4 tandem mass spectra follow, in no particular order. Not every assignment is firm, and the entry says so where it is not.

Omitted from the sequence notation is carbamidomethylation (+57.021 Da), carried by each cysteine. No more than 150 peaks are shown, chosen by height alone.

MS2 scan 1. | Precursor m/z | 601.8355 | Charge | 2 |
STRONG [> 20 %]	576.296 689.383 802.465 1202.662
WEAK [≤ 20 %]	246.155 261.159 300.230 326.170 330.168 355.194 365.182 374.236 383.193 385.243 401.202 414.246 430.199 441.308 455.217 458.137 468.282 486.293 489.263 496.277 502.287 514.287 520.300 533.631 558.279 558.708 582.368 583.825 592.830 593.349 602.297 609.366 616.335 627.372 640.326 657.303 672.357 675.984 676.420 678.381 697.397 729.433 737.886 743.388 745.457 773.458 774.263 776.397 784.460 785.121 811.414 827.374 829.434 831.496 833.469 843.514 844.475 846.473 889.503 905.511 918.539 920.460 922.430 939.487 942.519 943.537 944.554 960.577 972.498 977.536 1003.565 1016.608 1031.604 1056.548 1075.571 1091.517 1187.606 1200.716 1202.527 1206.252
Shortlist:
1) EGK[hydroxyisobutyryl]LISDINK (confidence 90%)
Theoretical neutral mass: 1201.6554 Da
Matched intensity: 72%
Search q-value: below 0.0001
Labelled peaks: y2 261.159 | y3 374.236 | b3-H2O 383.193 | GK[hydroxyisobutyryl]L internal 385.243 | b3 401.202 | K[hydroxyisobutyryl]LI internal 441.308 | a4 486.293 | y4 489.263 | b4-H2O 496.277 | b4 514.287 | y5-H2O 558.279 | y5 576.296 | precursor-H2O++ 592.830 | b5-H2O 609.366 | b5 627.372 | y6-NH3 672.357 | y6 689.383 | y7-H2O 784.460 | y7 802.465 | b7-H2O 811.414 | b7 829.434 | b8 942.519 | y8 1016.608 | b9 1056.548 | precursor 1202.662

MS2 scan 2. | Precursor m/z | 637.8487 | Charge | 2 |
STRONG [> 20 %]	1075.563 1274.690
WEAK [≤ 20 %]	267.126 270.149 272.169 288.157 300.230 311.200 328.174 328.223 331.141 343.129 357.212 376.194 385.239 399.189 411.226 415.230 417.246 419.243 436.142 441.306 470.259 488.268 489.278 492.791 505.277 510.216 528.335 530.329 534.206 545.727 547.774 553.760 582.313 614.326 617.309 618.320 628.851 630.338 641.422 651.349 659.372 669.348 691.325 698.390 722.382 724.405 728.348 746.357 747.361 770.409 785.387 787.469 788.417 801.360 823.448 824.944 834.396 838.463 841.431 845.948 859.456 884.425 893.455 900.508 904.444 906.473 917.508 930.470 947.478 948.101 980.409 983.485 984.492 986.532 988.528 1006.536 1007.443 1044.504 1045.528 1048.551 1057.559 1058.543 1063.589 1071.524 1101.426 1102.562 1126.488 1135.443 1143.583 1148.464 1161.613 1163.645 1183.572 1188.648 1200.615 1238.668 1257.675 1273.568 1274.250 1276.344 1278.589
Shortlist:
1) LK[hydroxyisobutyryl]LSEELSGGR (confidence 90%)
Theoretical neutral mass: 1273.6878 Da
Matched intensity: 61%
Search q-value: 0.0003
Labelled peaks: a2 300.230 | b2-NH3 311.200 | b2 328.223 | y4 376.194 | b3 441.306 | y5 489.278 | b4 528.335 | y6 618.320 | precursor-H2O++ 628.851 | y7 747.361 | y8 834.396 | y9 947.478 | b8 986.532 | y10 1161.613 | precursor 1274.690

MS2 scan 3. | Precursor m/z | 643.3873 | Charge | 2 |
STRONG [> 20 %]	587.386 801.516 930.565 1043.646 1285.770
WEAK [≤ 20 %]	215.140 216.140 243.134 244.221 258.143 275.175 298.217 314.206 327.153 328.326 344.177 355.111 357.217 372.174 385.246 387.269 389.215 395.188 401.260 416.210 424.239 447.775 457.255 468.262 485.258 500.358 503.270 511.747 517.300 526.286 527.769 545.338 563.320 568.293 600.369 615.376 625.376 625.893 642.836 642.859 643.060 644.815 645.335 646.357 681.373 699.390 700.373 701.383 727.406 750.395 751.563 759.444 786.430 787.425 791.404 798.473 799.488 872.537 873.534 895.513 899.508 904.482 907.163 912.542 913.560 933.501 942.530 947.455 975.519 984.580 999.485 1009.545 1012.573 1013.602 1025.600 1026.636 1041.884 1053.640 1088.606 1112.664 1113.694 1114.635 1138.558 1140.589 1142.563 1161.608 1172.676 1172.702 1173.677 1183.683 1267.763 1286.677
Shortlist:
1) LELEK[hydroxyisobutyryl]SLLVR (confidence 90%)
Theoretical neutral mass: 1284.7653 Da
Matched intensity: 65%
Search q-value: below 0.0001
Labelled peaks: a2 215.140 | b2 243.134 | SLL internal 314.206 | ELE internal 372.174 | y3 387.269 | y6++ 401.260 | b4 485.258 | y4 500.358 | y5 587.386 | b5-H2O 681.373 | b5 699.390 | b6 786.430 | y6 801.516 | b7 899.508 | y7-H2O 912.542 | y7 930.565 | b8 1012.573 | y8-NH3 1026.636 | y8 1043.646 | y9 1172.676 | y9 isotope 1173.677 | precursor 1285.770

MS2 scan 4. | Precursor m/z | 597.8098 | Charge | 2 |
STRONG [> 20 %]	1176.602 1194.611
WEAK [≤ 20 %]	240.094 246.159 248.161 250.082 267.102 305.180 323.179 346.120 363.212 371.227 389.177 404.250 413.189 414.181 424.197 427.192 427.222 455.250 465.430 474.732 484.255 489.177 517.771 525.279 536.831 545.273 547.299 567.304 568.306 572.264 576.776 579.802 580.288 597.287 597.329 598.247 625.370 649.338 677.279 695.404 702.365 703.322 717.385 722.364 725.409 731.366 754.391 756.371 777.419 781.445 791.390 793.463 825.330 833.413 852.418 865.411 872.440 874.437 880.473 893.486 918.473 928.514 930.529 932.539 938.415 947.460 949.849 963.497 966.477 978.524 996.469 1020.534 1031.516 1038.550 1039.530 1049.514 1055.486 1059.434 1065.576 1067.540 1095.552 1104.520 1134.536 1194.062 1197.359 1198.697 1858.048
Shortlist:
1) EHFK[hydroxyisobutyryl]YVGTK (confidence 35%)
2) EHFKYVGTK[hydroxyisobutyryl] (confidence 5%)
3) anything else (confidence 60%)
Positional isomers that this scan does not fully resolve.
Labelled peaks for the first candidate: y2 248.161 | y3 305.180 | y4 404.250 | b3 414.181 | y5 567.304 | y6 781.445 | b6-H2O 872.440 | y7 928.514 | b7 947.460 | y8 1065.576 | precursor 1194.611

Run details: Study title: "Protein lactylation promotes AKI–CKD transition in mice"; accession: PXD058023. Sample organism: Mus musculus. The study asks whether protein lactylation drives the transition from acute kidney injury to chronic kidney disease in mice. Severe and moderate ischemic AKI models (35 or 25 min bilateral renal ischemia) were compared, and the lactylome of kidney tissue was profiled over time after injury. The protease used was trypsin. The instrument was timsTOF Pro. Multiply charged fragments may be listed at their singly charged m/z, since the data were charge-deconvoluted.